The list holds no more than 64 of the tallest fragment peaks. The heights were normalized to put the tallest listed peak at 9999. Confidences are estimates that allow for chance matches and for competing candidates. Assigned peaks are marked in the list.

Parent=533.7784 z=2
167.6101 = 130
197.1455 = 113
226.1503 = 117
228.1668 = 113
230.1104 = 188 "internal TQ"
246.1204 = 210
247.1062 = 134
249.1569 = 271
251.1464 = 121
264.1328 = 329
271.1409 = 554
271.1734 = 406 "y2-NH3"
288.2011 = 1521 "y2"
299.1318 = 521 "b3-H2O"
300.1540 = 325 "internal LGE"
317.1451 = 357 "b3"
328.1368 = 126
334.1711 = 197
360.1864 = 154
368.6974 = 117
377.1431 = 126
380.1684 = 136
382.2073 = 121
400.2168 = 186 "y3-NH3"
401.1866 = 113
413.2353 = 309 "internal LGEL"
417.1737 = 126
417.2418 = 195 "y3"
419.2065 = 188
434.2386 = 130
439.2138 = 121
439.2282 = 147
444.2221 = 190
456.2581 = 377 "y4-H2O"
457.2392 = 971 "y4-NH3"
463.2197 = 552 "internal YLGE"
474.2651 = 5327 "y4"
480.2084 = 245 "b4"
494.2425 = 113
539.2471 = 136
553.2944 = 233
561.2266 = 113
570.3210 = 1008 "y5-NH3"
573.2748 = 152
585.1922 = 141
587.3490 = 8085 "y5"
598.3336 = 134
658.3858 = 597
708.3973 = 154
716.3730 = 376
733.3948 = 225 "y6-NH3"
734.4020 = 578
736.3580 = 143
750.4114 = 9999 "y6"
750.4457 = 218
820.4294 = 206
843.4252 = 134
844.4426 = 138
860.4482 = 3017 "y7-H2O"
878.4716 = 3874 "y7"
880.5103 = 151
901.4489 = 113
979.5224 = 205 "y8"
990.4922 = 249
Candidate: STQYLGELR
ID confidence: 0.99
Precursor mass error: -3.0 ppm; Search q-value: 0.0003

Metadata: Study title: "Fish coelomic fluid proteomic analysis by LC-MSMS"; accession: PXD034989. The sample was digested using trypsin. Acquired on timsTOF Pro.